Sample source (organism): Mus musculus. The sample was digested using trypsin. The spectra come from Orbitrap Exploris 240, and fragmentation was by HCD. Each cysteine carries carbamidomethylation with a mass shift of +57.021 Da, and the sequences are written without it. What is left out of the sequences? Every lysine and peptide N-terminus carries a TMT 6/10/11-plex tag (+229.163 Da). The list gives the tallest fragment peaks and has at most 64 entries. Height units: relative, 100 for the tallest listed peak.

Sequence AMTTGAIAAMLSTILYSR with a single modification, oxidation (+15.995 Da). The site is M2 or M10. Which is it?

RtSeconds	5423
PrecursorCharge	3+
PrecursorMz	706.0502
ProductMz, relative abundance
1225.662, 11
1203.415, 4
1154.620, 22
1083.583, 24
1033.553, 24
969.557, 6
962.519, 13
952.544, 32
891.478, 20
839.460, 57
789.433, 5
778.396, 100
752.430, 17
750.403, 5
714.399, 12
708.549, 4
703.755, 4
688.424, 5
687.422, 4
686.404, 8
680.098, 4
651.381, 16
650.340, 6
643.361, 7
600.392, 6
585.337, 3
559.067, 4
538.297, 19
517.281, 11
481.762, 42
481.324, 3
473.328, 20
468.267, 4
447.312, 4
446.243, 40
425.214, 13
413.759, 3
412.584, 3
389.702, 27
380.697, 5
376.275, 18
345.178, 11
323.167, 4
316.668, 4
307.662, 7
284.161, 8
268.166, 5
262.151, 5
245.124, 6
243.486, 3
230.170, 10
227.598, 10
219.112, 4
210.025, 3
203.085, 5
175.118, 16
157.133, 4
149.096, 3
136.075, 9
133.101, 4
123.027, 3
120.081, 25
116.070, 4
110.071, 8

Ion(s) b6 at 778.396, b9 at 1033.553 and y9 at 1083.583: match for M2, no match for M10. The modification is located at M2, i.e. AM(ox)TTGAIAAMLSTILYSR.

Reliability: 99%
Explained peaks: 778.396 [b6], 839.460 [y7], 952.544 [y8], 1033.553 [b9], 1083.583 [y9], 1154.620 [y10], 891.478 [b7], 538.297 [y4], 752.430 [y6], 175.118 [y1], 651.381 [y5], 425.214 [y3], 962.519 [b8], 714.399 [b6-64], 1225.662 [y11], 230.170 [intact tag], 136.075 [immonium Y], 643.361 [b5-64], 245.124 [y2-17], 650.340 [b4], 969.557 [b9-64], 262.151 [y2], 750.403 [a6], 203.085 [int AM], 468.267 [y8-17^2]